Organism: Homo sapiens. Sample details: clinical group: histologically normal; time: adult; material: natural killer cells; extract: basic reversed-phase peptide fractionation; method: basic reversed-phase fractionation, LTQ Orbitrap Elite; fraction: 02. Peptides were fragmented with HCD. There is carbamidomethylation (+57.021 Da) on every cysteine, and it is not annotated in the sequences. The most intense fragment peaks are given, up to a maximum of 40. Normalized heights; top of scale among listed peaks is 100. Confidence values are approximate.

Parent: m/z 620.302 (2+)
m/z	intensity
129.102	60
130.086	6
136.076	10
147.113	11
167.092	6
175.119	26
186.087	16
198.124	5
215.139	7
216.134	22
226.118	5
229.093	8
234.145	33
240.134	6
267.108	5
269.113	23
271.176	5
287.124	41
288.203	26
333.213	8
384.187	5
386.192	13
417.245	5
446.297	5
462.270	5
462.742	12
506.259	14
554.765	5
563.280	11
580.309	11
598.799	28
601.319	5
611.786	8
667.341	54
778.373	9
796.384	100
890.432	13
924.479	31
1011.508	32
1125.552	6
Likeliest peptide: [+43.0058]-ANSKESYELR
Reliability: confident, 99%
Also possible: nothing close
PTMs: carbamylation on the N-terminus | Elemental formula: C51H82N16O20 | Explained intensity: 57% | Bond coverage: 9 of 9 | Taxon: Homo sapiens | Observed mass: 1238.589 Da | Order not fixed by the main ion series: none
Peak annotations:
m/z 136.076: immonium Y
m/z 175.119: y(1)
m/z 198.124: int. SK-H2O
m/z 216.134: int. SK
m/z 229.093: b(2)
m/z 271.176: y(2)-NH3
m/z 288.203: y(2)
m/z 417.245: y(3)
m/z 462.742: y(7)++
m/z 506.259: y(8)++
m/z 554.765: y(9)-NH3++
m/z 563.280: y(9)++
m/z 580.309: y(4)
m/z 611.786: prec-NH3++
m/z 667.341: y(5)
m/z 778.373: y(6)-H2O
m/z 796.384: y(6)
m/z 924.479: y(7)
m/z 1011.508: y(8)
m/z 1125.552: y(9)